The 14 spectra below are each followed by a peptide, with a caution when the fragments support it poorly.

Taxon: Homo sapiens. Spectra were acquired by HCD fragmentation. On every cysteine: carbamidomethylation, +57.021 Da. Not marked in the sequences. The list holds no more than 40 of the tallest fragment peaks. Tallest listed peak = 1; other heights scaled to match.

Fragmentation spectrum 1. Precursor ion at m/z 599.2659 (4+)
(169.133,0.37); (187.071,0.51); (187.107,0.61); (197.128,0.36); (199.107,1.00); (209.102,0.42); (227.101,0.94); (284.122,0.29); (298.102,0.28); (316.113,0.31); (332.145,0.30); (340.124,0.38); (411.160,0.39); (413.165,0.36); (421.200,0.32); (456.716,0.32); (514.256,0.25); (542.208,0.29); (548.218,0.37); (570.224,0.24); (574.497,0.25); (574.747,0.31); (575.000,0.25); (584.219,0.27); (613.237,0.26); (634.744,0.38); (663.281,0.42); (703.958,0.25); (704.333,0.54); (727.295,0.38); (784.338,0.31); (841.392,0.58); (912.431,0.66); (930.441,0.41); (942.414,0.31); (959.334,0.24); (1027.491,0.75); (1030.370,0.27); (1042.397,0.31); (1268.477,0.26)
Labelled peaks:
a_2+ 169.133
y_2+ 187.107
b_2+ 197.128
int(PEG) 284.122
int(EGE-H2O) 298.102
int(EGE) 316.113
y_6++ 332.145
int(HSN[Deamidated]) 340.124
int(SN[Deamidated]HA) 411.160
int(PEGE) 413.165
y_9-H2O++ 456.716
int(PEGEE) 542.208
y_22++++ 574.497
y_22++++ isotope 574.747
y_22++++ 2nd isotope 575.000
y_6+ 663.281
y_9-H2O+ 912.431
y_9+ 930.441
y_10+ 1027.491
Proposed sequence: VPEGEEACGEAHTPPAVHSN[Deamidated]HAP, probability 0.60

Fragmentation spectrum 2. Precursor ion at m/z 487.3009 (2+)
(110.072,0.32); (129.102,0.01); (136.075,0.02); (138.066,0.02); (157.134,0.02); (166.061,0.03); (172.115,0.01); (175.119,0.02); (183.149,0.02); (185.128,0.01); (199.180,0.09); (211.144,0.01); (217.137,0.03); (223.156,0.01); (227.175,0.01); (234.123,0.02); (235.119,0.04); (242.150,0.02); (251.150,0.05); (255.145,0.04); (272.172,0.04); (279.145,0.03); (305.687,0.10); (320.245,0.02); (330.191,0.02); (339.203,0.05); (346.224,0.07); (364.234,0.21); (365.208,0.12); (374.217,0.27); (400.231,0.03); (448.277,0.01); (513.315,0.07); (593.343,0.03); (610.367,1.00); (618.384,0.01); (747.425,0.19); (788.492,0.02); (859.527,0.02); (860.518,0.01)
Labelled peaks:
immonium H 110.072
y_1+ 175.119
int(PL-CO) 183.149
a_2+ 199.180
int(PL) 211.144
int(IH-CO) 223.156
b_2+ 227.175
int(HP) 235.119
int(LQ) 242.150
int(IH) 251.150
y_2-NH3+ 255.145
y_2+ 272.172
y_5++ 305.687
int(PLQ) 339.203
b_3-H2O+ 346.224
b_3+ 364.234
y_6++ 374.217
y_3+ 400.231
y_4+ 513.315
y_5-NH3+ 593.343
y_5+ 610.367
y_6+ 747.425
y_7+ 860.518
Proposed sequence: IIHPLQPR, probability 0.99
Error: +0.4 ppm
Bonds covered: 7 of 7

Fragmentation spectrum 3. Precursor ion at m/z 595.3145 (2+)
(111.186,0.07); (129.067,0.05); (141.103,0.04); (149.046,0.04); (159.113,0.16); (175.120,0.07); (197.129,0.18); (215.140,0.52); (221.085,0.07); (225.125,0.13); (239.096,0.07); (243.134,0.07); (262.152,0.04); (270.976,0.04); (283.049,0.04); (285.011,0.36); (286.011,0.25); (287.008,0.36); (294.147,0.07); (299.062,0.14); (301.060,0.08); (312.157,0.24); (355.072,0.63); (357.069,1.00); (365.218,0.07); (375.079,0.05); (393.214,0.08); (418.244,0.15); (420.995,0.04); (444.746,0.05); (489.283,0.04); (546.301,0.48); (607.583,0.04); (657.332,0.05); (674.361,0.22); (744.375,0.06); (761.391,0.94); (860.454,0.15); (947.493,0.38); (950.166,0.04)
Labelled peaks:
int(GA) 129.067
y_1+ 175.120
a_2+ 215.140
b_2-H2O+ 225.125
b_2+ 243.134
y_2+ 262.152
b_3-H2O+ 312.157
y_4+ 418.244
y_5+ 489.283
y_6+ 546.301
y_7-NH3+ 657.332
y_7+ 674.361
y_8-NH3+ 744.375
y_8+ 761.391
y_9+ 860.454
y_10+ 947.493
Proposed sequence: Q[Deamidated]ISVSQGAGVSR, probability 0.99
Error: +3.8 ppm
Bonds covered: 9 of 11

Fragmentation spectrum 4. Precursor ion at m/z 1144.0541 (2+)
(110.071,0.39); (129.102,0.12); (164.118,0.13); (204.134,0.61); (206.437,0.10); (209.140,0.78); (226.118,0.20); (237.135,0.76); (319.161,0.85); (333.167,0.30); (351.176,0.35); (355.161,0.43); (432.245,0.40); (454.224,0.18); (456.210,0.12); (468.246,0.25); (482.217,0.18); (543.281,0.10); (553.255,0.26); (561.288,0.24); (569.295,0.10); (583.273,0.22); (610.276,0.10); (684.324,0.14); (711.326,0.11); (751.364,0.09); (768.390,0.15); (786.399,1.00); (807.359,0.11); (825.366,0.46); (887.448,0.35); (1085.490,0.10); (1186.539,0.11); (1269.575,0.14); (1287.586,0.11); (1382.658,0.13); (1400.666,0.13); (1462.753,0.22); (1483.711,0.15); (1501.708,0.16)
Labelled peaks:
immonium H 110.071
y_1-H2O+ 129.102
y_2+ 204.134
a_2+ 209.140
int(PQ) 226.118
b_2+ 237.135
y_3+ 319.161
b_3-H2O+ 333.167
b_3+ 351.176
int(PQE) 355.161
y_4+ 432.245
a_4+ 454.224
int(TPQE) 456.210
int(PQEI) 468.246
b_4+ 482.217
y_5-H2O+ 543.281
b_5+ 553.255
y_5+ 561.288
int(PQEIN[Deamidated]) 583.273
b_6+ 610.276
b_7+ 711.326
b_14++ 751.364
y_7-H2O+ 768.390
y_7+ 786.399
b_8-H2O+ 807.359
b_8+ 825.366
y_8+ 887.448
b_10+ 1085.490
b_11+ 1186.539
b_12-H2O+ 1269.575
b_12+ 1287.586
b_13-H2O+ 1382.658
b_13+ 1400.666
y_13+ 1462.753
b_14-H2O+ 1483.711
b_14+ 1501.708
Proposed sequence: HVNMAGTNPYTTITPQEIN[Deamidated]GK, probability 0.99
Error: -0.6 ppm
Bonds covered: 16 of 20

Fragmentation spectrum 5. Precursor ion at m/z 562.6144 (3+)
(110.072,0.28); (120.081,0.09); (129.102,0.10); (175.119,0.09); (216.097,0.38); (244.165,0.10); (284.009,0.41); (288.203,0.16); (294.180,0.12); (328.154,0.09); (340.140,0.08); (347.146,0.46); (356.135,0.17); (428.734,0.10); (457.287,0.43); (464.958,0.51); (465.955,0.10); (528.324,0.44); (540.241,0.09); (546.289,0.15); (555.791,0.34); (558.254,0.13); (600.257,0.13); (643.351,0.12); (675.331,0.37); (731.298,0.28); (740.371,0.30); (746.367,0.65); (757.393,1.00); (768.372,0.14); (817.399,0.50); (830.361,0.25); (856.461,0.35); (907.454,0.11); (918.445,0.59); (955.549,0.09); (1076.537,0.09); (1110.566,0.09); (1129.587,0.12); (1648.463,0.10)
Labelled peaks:
y_1+ 175.119
b_2+ 216.097
y_2+ 288.203
b_6-H2O+ 540.241
y_4+ 546.289
y_10-H2O++ 555.791
b_6+ 558.254
y_5+ 675.331
y_6+ 746.367
y_7+ 817.399
y_8+ 918.445
y_10-H2O+ 1110.566
Proposed sequence: SQSSPAPLTAAEEELR, probability 0.99
Error: -3.2 ppm
Bonds covered: 9 of 15

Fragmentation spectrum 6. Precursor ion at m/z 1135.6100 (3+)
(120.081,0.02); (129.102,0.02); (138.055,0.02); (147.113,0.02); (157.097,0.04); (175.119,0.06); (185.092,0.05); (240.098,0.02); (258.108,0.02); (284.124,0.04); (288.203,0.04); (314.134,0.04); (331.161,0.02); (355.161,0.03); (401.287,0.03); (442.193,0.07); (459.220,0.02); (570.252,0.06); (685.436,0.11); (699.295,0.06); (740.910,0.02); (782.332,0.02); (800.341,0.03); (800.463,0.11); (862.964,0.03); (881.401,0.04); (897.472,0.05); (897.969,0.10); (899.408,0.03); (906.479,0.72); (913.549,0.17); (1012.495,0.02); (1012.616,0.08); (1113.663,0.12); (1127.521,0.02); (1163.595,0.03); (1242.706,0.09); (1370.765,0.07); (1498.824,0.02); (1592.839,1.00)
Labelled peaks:
immonium F 120.081
int(SP-CO) 157.097
y_1+ 175.119
int(SP) 185.092
int(EQ-H2O) 240.098
int(EQ) 258.108
y_2+ 288.203
int(SPE) 314.134
int(PEQ) 355.161
y_3+ 401.287
int(SPEQ) 442.193
y_6+ 685.436
y_13-H2O++ 740.910
y_7+ 800.463
y_15++ 862.964
y_16-H2O++ 897.472
y_16-NH3++ 897.969
y_16++ 906.479
y_8+ 913.549
y_9+ 1012.616
y_10+ 1113.663
y_11+ 1242.706
y_12+ 1370.765
y_13+ 1498.824
Proposed sequence: HIRFKPTLSQQQKSPEQQETVLDGNLIIR with an M+1 precursor, probability 0.25; else HIRFKPTLSQ[Deamidated]QQKSPEQQETVLDGNLIIR, probability 0.20; else HIRFKPTLSQQQ[Deamidated]KSPEQQETVLDGNLIIR, probability 0.20; else HIRFKPTLSQQ[Deamidated]QKSPEQQETVLDGNLIIR, probability 0.20

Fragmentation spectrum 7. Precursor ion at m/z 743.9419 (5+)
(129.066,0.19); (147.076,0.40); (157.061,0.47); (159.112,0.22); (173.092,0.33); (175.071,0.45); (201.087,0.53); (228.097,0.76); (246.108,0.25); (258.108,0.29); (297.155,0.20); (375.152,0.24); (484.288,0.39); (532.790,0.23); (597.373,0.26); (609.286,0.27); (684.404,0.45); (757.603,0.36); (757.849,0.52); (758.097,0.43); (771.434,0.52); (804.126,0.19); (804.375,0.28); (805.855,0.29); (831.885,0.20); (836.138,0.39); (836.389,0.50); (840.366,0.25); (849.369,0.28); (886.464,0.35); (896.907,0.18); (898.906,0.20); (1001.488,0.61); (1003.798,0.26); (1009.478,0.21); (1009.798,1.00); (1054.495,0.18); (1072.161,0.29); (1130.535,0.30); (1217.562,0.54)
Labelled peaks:
int(GA) 129.066
a_2+ 147.076
b_2-H2O+ 157.061
int(AE-CO) 173.092
b_2+ 175.071
int(AE) 201.087
b_3-H2O+ 228.097
b_3+ 246.108
int(AEG) 258.108
b_4+ 375.152
y_4+ 484.288
y_5+ 597.373
y_11++ 609.286
y_6+ 684.404
y_7+ 771.434
y_8+ 886.464
y_9+ 1001.488
y_27+++ 1009.798
y_10+ 1130.535
y_11+ 1217.562
Proposed sequence: SSAEGASVPERPDEGIDSHTFESISEDDSSLSHLK, probability 0.90
Error: -1.0 ppm
Bonds covered: 12 of 34

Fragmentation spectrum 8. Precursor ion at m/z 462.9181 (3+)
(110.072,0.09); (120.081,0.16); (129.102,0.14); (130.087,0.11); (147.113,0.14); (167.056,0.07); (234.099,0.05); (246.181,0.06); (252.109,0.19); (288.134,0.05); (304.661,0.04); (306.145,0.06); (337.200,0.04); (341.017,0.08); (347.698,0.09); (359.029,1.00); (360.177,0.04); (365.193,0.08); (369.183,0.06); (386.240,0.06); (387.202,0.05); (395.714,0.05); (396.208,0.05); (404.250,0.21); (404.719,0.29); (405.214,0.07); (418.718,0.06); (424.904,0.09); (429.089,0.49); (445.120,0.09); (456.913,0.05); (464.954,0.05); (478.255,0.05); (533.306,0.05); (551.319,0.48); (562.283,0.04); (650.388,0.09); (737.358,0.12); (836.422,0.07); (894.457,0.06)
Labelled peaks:
immonium H 110.072
immonium F 120.081
y_1-H2O+ 129.102
y_1-NH3+ 130.087
y_1+ 147.113
b_3-H2O+ 234.099
y_2+ 246.181
b_3+ 252.109
int(FGT-H2O) 288.134
b_6++ 304.661
int(FGT) 306.145
a_4+ 337.200
b_7-H2O++ 360.177
b_4+ 365.193
b_7++ 369.183
y_4-H2O+ 386.240
y_4+ 404.250
int(VFGT) 405.214
b_8++ 418.718
y_11+++ 424.904
p-H2O+++ 456.913
y_5-H2O+ 533.306
y_5+ 551.319
b_11-H2O++ 562.283
y_6+ 650.388
b_7+ 737.358
b_8+ 836.422
y_8+ 894.457
Proposed sequence: GGHIKDEVFGTVK, probability 0.99
Error: +1.6 ppm
Bonds covered: 10 of 12

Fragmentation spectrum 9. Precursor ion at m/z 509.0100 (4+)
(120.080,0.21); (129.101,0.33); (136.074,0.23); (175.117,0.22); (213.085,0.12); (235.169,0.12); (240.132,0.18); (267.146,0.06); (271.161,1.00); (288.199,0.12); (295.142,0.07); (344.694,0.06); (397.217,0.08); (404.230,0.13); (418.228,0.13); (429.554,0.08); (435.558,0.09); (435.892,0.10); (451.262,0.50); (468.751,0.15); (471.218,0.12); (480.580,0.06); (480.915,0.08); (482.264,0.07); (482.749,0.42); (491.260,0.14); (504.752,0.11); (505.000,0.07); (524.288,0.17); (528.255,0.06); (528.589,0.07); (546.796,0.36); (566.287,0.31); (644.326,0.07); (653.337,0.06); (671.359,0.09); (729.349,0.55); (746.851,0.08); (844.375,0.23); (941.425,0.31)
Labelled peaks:
immonium F 120.080
immonium Y 136.074
y_1+ 175.117
int(PD) 213.085
int(FF-CO) 267.146
b_4++ 271.161
y_2+ 288.199
int(FF) 295.142
b_5++ 344.694
b_9+++ 397.217
b_6++ 418.228
b_10+++ 435.558
b_10+++ isotope 435.892
y_3+ 451.262
y_7++ 471.218
b_7++ 482.749
p-NH3++++ 504.752
p-NH3++++ isotope 505.000
b_4-NH3+ 524.288
b_12+++ 528.255
b_12+++ isotope 528.589
b_8++ 546.796
y_4+ 566.287
b_10-NH3++ 644.326
b_5-NH3+ 671.359
y_5+ 729.349
y_11++ 746.851
y_6+ 844.375
y_7+ 941.425
Proposed sequence: RRLDFFEKPDYDYLR, probability 0.99
Error: -2.8 ppm
Bonds covered: 11 of 14

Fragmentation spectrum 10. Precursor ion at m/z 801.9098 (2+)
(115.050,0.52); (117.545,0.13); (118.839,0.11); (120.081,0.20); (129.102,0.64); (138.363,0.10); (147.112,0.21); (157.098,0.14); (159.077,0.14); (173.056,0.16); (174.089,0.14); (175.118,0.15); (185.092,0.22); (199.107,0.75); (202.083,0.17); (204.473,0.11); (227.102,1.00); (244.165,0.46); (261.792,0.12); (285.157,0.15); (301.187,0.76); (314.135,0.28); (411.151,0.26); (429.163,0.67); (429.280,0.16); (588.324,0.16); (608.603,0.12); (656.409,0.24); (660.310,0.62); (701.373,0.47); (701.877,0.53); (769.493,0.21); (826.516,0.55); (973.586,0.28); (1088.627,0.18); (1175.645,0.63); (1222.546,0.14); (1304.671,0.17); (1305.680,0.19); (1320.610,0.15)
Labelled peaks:
b_1+ 115.050
immonium F 120.081
y_1-H2O+ 129.102
y_1+ 147.112
int(SP-CO) 157.098
a_2+ 174.089
int(SP) 185.092
int(PE-CO) 199.107
b_2+ 202.083
int(PE) 227.102
y_2+ 244.165
int(GIN) 285.157
y_3+ 301.187
int(SPE) 314.135
int(PESD) 429.163
y_4+ 429.280
y_11++ 588.324
y_6+ 656.409
y_13++ 701.373
y_13++ isotope 701.877
y_7+ 769.493
y_8+ 826.516
y_9+ 973.586
y_11+ 1175.645
Proposed sequence: [Carbamyl]-ASPESDFGINLKGPK, probability 0.99
Error: +0.1 ppm
Bonds covered: 11 of 14

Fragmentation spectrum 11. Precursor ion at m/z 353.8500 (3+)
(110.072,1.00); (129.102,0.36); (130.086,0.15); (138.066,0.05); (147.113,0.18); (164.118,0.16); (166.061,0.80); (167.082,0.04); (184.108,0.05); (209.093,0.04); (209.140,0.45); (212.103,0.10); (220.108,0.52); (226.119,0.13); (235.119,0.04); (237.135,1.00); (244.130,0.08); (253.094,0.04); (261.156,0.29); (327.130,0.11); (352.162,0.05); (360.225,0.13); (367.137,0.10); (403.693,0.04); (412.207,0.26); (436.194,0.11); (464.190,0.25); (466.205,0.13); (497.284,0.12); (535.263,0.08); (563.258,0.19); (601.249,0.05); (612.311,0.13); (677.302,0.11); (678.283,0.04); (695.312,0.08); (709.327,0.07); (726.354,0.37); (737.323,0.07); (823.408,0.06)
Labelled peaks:
immonium H 110.072
y_1-H2O+ 129.102
y_1-NH3+ 130.086
y_1+ 147.113
int(PN-CO) 184.108
a_2+ 209.140
int(PN) 212.103
int(HP) 235.119
b_2+ 237.135
y_2-NH3+ 244.130
int(DH) 253.094
y_2+ 261.156
int(PND) 327.130
int(DHV) 352.162
y_3+ 360.225
int(NDH) 367.137
y_7-NH3++ 403.693
y_7++ 412.207
int(HPND) 464.190
int(NDHV) 466.205
y_4+ 497.284
a_5+ 535.263
b_5+ 563.258
y_5+ 612.311
int(PNDHVN) 677.302
y_6-NH3+ 709.327
y_6+ 726.354
y_7+ 823.408
Proposed sequence: VHPNDHVNK, probability 0.99
Error: +2.3 ppm
Bonds covered: 7 of 8

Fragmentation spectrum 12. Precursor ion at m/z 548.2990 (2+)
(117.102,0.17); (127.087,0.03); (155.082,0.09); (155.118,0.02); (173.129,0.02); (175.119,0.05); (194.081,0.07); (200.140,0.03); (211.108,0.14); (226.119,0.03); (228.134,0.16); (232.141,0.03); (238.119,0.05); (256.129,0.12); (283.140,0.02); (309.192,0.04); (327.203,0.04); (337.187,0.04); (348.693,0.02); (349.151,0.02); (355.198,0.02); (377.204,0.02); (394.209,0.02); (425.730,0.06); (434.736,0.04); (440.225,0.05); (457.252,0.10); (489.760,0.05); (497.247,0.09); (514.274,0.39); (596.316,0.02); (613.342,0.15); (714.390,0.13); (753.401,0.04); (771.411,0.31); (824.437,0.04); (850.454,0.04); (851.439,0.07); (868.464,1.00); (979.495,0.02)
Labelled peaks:
int(PG-CO) 127.087
int(PG) 155.082
y_1+ 175.119
a_2+ 200.140
b_2-NH3+ 211.108
int(QP) 226.119
b_2+ 228.134
y_2+ 232.141
int(PGT-H2O) 238.119
int(PGT) 256.129
int(QPG) 283.140
y_7-H2O++ 348.693
int(PGTV) 355.198
y_8-H2O++ 377.204
y_9-H2O++ 425.730
y_9++ 434.736
y_4-NH3+ 440.225
y_4+ 457.252
y_10-H2O++ 489.760
y_5-NH3+ 497.247
y_5+ 514.274
y_6-NH3+ 596.316
y_6+ 613.342
y_7+ 714.390
y_8-H2O+ 753.401
y_8+ 771.411
y_9-H2O+ 850.454
y_9-NH3+ 851.439
y_9+ 868.464
y_10-NH3+ 979.495
Proposed sequence: VQPGTVGPQGR, probability 0.99
Error: +0.2 ppm
Bonds covered: 8 of 10

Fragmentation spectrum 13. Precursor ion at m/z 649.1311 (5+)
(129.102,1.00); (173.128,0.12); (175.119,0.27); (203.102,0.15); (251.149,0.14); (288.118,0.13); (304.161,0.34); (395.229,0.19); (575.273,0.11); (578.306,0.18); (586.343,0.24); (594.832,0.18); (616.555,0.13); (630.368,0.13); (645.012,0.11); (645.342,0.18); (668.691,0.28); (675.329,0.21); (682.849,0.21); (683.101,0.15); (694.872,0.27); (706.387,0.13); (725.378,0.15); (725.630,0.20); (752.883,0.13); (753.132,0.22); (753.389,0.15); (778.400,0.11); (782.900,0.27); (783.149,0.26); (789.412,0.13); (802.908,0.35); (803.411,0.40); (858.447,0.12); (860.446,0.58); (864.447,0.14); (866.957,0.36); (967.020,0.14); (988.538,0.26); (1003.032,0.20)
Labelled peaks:
y_1+ 175.119
int(LH) 251.149
int(TEG) 288.118
y_2+ 304.161
y_15+++ 578.306
y_10++ 594.832
y_17+++ 645.012
y_17+++ isotope 645.342
y_18+++ 668.691
y_5+ 675.329
y_12++ 694.872
y_19+++ 706.387
y_14++ 802.908
y_14++ isotope 803.411
y_15-NH3++ 858.447
y_7+ 860.446
y_15++ 866.957
y_17++ 967.020
y_8+ 988.538
Proposed sequence: [Carbamyl]-ATEGLHENETLASLKSEAESLKGKLEEER, probability 0.90
Error: +2.5 ppm
Bonds covered: 12 of 28

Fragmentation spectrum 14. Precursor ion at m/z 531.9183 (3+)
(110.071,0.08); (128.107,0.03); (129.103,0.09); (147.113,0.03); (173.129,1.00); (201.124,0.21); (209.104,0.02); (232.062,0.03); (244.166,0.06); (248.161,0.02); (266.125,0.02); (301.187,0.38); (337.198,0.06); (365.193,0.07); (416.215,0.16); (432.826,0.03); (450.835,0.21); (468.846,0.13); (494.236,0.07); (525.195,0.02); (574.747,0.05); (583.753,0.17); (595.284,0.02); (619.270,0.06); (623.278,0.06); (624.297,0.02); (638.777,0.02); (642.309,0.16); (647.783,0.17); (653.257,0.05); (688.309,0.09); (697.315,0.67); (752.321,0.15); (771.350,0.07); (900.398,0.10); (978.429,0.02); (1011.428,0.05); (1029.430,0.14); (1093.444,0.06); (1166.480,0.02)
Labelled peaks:
immonium H 110.071
y_1-H2O+ 129.103
y_1+ 147.113
a_2+ 173.129
b_2+ 201.124
int(AH) 209.104
y_2+ 244.166
int(GAH) 266.125
y_3+ 301.187
int(VGAH) 365.193
y_4+ 416.215
int(HEEE) 525.195
y_10-H2O++ 574.747
y_10++ 583.753
y_11++ 619.270
y_6-H2O+ 624.297
y_12-H2O++ 638.777
y_6+ 642.309
y_12++ 647.783
y_13-H2O++ 688.309
y_13++ 697.315
y_7+ 771.350
y_8+ 900.398
y_9-H2O+ 1011.428
y_9+ 1029.430
Proposed sequence: TVVGAHEEEPEDGPK, probability 0.99
Error: +0.8 ppm
Bonds covered: 12 of 14